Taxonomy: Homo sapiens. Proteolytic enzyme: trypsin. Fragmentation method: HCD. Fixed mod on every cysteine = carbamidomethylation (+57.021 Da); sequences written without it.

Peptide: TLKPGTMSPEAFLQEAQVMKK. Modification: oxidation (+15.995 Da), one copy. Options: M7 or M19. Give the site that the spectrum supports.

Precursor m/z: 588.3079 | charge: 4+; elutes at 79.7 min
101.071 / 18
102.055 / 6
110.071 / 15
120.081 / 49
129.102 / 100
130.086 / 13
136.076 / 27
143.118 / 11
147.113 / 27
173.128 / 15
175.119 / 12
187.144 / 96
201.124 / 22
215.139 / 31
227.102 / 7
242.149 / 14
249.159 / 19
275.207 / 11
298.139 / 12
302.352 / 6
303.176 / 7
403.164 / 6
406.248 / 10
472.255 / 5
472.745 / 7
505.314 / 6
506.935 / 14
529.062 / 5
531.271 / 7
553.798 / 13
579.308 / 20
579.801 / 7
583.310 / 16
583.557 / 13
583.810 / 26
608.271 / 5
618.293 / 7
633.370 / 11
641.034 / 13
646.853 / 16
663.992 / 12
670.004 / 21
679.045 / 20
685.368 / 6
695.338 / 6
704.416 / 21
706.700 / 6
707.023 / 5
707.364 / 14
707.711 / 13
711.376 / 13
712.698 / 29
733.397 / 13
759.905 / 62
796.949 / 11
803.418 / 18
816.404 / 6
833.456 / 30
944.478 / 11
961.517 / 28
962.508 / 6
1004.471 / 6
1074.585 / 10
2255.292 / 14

Agreement with y13^2+ at 759.905, y7 at 833.456 and y8 at 961.517 is found for M7 but not for M19. The modified site is M7, giving TLKPGTM[+15.9949]SPEAFLQEAQVMKK.

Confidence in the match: confident, 99%
Ion assignments: [(147.113, "y1"), (275.207, "y2"), (406.248, "y3"), (505.314, "y4"), (633.370, "y5"), (704.416, "y6"), (833.456, "y7"), (961.517, "y8"), (1074.585, "y9"), (646.853, "y11^2+"), (711.376, "y12^2+"), (759.905, "y13^2+"), (506.935, "y13^3+"), (803.418, "y14^2+"), (670.004, "y18^3+"), (712.698, "y19^3+"), (215.139, "b2"), (249.159, "b5^2+"), (129.102, "y1-H2O"), (130.086, "y1-NH3"), (944.478, "y8-NH3"), (472.255, "y8-H2O^2+"), (472.745, "y8-NH3^2+"), (187.144, "a2"), (583.810, "precursor-H2O^4+"), (227.102, "PE internal"), (242.149, "LQ internal"), (298.139, "PEA internal"), (403.164, "PGTM[+15.9949] internal"), (101.071, "Q immonium"), (102.055, "E immonium"), (120.081, "F immonium")]